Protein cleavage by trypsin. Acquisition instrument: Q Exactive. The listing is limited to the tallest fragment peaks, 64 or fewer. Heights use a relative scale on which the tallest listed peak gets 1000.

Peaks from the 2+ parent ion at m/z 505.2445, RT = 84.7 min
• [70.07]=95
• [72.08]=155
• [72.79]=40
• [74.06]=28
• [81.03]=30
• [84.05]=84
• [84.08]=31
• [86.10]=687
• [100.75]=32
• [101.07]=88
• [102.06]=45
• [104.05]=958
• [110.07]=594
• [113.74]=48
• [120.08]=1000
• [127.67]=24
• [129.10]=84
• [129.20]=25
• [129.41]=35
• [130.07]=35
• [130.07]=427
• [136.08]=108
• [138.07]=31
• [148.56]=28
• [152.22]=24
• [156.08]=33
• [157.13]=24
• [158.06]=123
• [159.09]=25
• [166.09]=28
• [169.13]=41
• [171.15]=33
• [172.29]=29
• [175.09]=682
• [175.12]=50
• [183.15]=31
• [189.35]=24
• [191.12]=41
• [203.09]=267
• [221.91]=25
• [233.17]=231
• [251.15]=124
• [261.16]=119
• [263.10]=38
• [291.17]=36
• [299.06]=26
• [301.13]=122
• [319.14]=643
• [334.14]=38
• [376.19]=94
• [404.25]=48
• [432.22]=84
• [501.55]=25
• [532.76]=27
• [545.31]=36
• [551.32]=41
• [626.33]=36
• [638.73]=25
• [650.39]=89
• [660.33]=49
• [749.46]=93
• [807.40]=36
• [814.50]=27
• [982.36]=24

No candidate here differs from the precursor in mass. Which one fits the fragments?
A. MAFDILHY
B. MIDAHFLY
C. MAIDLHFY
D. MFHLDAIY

Best fit: A
Tally of matched b and y ions: 6 for A, 0 for B, 2 for C and 0 for D.

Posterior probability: 0.98
Fragment ions: 319.14 -> y2; 432.22 -> y3; 545.31 -> y4; 660.33 -> y5; 807.40 -> y6; 203.09 -> b2; 301.13 -> y2-H2O; 175.09 -> a2; 251.15 -> LH internal; 263.10 -> FD internal; 334.14 -> AFD internal; 376.19 -> FDI internal; 86.10 -> L/I immonium; 104.05 -> M immonium; 110.07 -> H immonium; 120.08 -> F immonium; 136.08 -> Y immonium